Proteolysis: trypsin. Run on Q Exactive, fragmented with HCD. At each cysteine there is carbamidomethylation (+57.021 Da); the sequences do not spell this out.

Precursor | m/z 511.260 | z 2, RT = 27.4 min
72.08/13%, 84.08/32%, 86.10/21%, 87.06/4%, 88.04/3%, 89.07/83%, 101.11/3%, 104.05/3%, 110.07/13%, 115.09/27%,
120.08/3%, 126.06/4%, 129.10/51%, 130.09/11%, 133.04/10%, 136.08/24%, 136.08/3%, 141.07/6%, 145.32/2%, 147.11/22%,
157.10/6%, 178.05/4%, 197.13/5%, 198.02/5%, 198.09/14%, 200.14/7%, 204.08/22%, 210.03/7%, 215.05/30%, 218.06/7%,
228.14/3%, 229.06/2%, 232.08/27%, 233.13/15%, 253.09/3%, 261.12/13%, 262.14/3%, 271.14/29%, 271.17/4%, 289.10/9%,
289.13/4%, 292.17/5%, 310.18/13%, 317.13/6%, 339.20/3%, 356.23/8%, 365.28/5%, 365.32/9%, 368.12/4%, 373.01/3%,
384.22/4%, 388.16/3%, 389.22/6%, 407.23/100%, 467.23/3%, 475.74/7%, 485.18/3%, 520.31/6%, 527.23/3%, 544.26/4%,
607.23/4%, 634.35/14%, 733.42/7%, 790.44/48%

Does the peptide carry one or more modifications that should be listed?
No, none.

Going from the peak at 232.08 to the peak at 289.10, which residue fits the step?
The two peaks differ by 57.02; this matches glycine (G), residue mass 57.02.

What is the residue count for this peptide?
Residues: 9.

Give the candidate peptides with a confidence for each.
ACGVNIPYK
P(correct): 0.99

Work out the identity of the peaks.
| m/z | ion |
|---|---|
| 147.11 | y1 |
| 310.18 | y2 |
| 407.23 | y3 |
| 520.31 | y4 |
| 634.35 | y5 |
| 733.42 | y6 |
| 790.44 | y7 |
| 475.74 | y8++ |
| 232.08 | b2 |
| 289.10 | b3 |
| 388.16 | b4 |
| 129.10 | y1-H2O |
| 130.09 | y1-NH3 |
| 292.17 | y2-H2O |
| 389.22 | y3-H2O |
| 467.23 | y8-NH3++ |
| 485.18 | b5-NH3 |
| 204.08 | a2 |
| 157.10 | int GV |
| 200.14 | int NI-CO |
| 218.06 | int CG |
| 228.14 | int NI |
| 233.13 | int PY-CO |
| 261.12 | int PY |
| 271.14 | int GVN |
| 317.13 | int CGV |
| 384.22 | int GVNI |
| 72.08 | imm(V) |
| 84.08 | imm(K-NH3) |
| 86.10 | imm(L/I) |
| 87.06 | imm(N) |
| 101.11 | imm(K) |
| 133.04 | imm(C(cam)) |
| 136.08 | imm(Y) |

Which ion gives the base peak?
m/z 407.23 is assigned as y3, that is, the last 3 residues (PYK), charge 1+.

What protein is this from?
Non-specific lipid-transfer protein 1 (LTP1, Q42589), residues 99 to 107; it is shared, with other genes numbering 1.

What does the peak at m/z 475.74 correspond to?
The annotation at m/z 475.74 is y8++, which stands for the last 8 residues (CGVNIPYK), charge 2+.

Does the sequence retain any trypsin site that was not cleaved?
There are none.